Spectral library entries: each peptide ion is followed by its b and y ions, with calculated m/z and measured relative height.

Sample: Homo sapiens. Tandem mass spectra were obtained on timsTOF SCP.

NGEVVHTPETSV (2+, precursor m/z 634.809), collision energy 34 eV
301.114 ... 56 (b3)
306.166 ... 100 (y3)
400.183 ... 35 (b4)
499.251 ... 66 (b5)
532.261 ... 64 (y5)
633.309 ... 46 (y6)
636.310 ... 77 (b6)
737.358 ... 59 (b7)
770.368 ... 38 (y7)
869.436 ... 61 (y8)
963.453 ... 26 (b9)
968.505 ... 46 (y9)
1064.501 ... 20 (b10)
1097.547 ... 60 (y10)
1151.533 ... 11 (b11)
1154.569 ... 21 (y11)

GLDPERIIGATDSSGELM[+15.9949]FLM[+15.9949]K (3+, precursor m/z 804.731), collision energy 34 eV
286.140 ... 46 (b3)
294.148 ... 100 (y2)
407.232 ... 30 (y3)
407.714 ... 40 (y6^2)
472.235 ... 46 (y7^2)
476.267 ... 51 (b9^2)
500.746 ... 83 (y8^2)
511.785 ... 41 (b10^2)
554.301 ... 93 (y4)
562.309 ... 36 (b11^2)
587.778 ... 38 (y10^2)
619.822 ... 43 (b12^2)
645.291 ... 44 (y11^2)
663.338 ... 49 (b13^2)
695.815 ... 15 (y12^2)
701.336 ... 29 (y5)
706.854 ... 38 (b14^2)
735.365 ... 34 (b15^2)
781.420 ... 32 (b7)
799.886 ... 10 (b16^2)
814.420 ... 25 (y6)
856.429 ... 41 (b17^2)
872.928 ... 49 (y16^2)
894.504 ... 37 (b8)
929.946 ... 41 (b18^2)
943.463 ... 31 (y7)
951.526 ... 25 (b9)
1000.484 ... 11 (y8)
1003.480 ... 43 (b19^2)
1022.563 ... 12 (b10)
1060.022 ... 48 (b20^2)
1087.516 ... 22 (y9)
1121.540 ... 45 (y20^2)
1123.611 ... 52 (b11)
1174.548 ... 23 (y10)
1238.638 ... 40 (b12)
1289.575 ... 21 (y11)
1325.670 ... 27 (b13)
1469.723 ... 9 (b15)
1518.682 ... 20 (y14)

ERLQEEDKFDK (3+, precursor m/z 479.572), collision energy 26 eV
262.140 ... 56 (y2)
286.151 ... 64 (b2)
391.190 ... 32 (y6^2)
399.235 ... 46 (b3)
409.208 ... 50 (y3)
455.711 ... 81 (y7^2)
519.741 ... 64 (y8^2)
527.294 ... 94 (b4)
537.303 ... 50 (y4)
645.802 ... 81 (b10^2)
652.330 ... 69 (y5)
654.333 ... 51 (y10^2)
656.336 ... 100 (b5)
781.373 ... 51 (y6)
785.379 ... 26 (b6)
900.406 ... 50 (b7)
910.415 ... 46 (y7)

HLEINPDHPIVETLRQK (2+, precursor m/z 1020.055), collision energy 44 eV
251.150 ... 34 (b2)
380.193 ... 25 (b3)
431.272 ... 38 (y3)
607.320 ... 100 (b5)
774.447 ... 29 (y6)
819.400 ... 34 (b7)
956.458 ... 47 (b8)
986.599 ... 7 (y8)
1166.595 ... 59 (b10)
1220.711 ... 39 (y10)